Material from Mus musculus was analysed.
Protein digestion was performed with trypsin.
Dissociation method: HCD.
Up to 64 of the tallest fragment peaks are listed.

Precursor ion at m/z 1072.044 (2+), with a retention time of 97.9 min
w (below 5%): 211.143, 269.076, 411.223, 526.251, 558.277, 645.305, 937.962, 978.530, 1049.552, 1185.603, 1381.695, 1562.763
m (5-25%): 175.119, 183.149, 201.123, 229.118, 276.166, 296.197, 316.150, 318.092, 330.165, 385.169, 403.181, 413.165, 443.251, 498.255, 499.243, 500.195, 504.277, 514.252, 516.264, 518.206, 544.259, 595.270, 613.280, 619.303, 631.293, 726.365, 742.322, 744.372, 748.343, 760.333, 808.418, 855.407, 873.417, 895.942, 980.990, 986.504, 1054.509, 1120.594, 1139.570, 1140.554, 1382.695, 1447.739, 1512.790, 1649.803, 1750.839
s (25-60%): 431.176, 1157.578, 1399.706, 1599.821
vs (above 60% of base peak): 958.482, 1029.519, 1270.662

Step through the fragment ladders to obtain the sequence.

The precursor's neutral mass is 2142.073 Da, given m/z 1072.044 and charge 2+.

y fragments, read from the C-terminus, starting with one water and one proton (19.018):
y1 175.119: +156.101 = R
y2 276.166: +101.047 = T
y4 504.277: +228.111 = maybe D + L/I, or E + V, or M + P; order not shown
y5 619.303: +115.026 = D
y6 748.343: +129.040 = E
y8 958.482: +210.139 = maybe L/I + P; order not shown
y9 1029.519: +71.037 = A
y10 1157.578: +128.059 = Q
y11 1270.662: +113.084 = L/I
y12 1399.706: +129.044 = E
y13 1512.790: +113.084 = L/I
y14 1599.821: +87.031 = S
Beyond the last y ion, up to the whole peptide (MH+): 543.26 = unidentified residues

b ions in order from the N-terminus, measured from a proton (1.007):
b2 229.118: +228.111 = maybe D + L/I, or E + V, or M + P; order not shown
b3 316.150: +87.032 = S
b4 431.176: +115.026 = D
b5 544.259: +113.083 = L/I
b6 631.293: +87.034 = S
b7 744.372: +113.079 = L/I
b8 873.417: +129.045 = E
b9 986.504: +113.087 = L/I
b11 1185.603: +199.099 = maybe A + Q; order not shown

That gives <228.111>SDLSLELQA<210.139>ED<228.111>TR; these steps do not settle the rest. Each L may be isoleucine.

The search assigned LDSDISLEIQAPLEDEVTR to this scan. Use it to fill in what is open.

228.111 Da is LD, whose residues add up to 228.111.
210.139 Da is PL, whose residues add up to 210.137.
228.111 Da is EV, whose residues add up to 228.111.
Total: 2142.069 Da calculated, 2142.073 Da from the precursor.

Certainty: almost certain
Fragment matches: y(1) (175.119), int(PL-CO) (183.149), a(2) (201.123), int(PL) (211.143), b(2) (229.118), y(2) (276.166), b(3) (316.150), int(DSD) (318.092), int(SLE) (330.165), a(4) (403.181), int(APLE) (411.223), b(4)-H2O (413.165), b(4) (431.176), int(ISLE) (443.251), y(4) (504.277), a(5) (516.264), b(5)-H2O (526.251), b(5) (544.259), b(6)-H2O (613.280), y(5) (619.303), b(6) (631.293), b(7)-H2O (726.365), b(7) (744.372), y(6) (748.343), b(8)-H2O (855.407), b(8) (873.417), y(8) (958.482), b(9) (986.504), y(9) (1029.519), y(10)-H2O (1139.570), y(10)-NH3 (1140.554), y(10) (1157.578), b(11) (1185.603), y(11) (1270.662), y(12)-H2O (1381.695), y(12)-H2O iso1 (1382.695), y(12) (1399.706), y(13) (1512.790), y(14) (1599.821), b(16)-H2O (1750.839)